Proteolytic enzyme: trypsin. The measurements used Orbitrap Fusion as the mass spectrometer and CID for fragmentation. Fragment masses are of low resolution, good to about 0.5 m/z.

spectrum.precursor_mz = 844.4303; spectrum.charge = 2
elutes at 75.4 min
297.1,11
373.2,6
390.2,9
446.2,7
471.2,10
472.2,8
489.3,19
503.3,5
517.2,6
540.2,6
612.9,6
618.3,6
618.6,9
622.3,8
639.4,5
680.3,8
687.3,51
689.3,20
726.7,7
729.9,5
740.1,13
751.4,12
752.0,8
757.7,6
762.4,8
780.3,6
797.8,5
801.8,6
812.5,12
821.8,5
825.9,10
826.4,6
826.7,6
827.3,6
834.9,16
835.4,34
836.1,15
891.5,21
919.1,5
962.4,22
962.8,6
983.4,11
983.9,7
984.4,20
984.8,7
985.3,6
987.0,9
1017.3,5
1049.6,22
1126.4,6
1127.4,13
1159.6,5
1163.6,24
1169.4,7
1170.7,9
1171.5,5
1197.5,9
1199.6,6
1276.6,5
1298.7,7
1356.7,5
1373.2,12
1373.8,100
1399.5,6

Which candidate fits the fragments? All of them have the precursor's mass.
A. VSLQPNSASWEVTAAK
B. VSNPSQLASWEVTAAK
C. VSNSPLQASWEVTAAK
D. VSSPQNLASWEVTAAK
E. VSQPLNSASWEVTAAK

Pick E, VSQPLNSASWEVTAAK.

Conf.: high, 99%
Assignments:
y4: 390.2
y5 +V: 489.3
y6 +E: 618.3
y8 +SW: 891.5
y8(2+): 446.2
y9 +A: 962.4
y10 +S: 1049.6
y11 +N: 1163.6
y12 +L: 1276.6
y13 +P: 1373.8
y13(2+): 687.3
y14(2+) +Q: 751.4
b6: 639.4
b11: 1199.6
b12 +V: 1298.7
y4-NH3: 373.2
y13-NH3: 1356.7
b3-H2O: 297.1
b6-NH3: 622.3
precursor-H2O(2+): 835.4